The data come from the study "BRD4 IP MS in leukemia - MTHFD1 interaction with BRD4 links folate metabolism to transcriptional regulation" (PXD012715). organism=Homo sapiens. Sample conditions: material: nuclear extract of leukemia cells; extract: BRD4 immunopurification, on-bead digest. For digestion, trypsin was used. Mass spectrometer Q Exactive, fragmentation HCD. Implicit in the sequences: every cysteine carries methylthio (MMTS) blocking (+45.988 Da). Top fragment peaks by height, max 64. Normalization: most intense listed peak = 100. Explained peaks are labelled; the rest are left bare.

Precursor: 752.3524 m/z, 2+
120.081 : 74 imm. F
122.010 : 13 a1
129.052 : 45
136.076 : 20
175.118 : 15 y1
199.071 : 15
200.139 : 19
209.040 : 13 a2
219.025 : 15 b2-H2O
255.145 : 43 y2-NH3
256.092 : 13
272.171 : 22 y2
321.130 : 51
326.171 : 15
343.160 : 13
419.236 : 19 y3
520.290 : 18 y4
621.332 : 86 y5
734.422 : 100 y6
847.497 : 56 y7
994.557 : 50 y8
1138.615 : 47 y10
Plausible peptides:
  CSEGSFLLTTFPR: almost certain
Molecular formula: C66H102N16O20S2; Calculated monoisotopic mass: 1502.6898 Da; Mass error: +0.3 ppm; Intensity explained: 75%; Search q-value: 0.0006; From protein: Non-POU domain-containing octamer-binding protein (NONO, Q15233); Location: 208-220; Taxon: Homo sapiens; Measured neutral mass: 1502.690 Da; Order taken from the database: C1-E3, G4-S5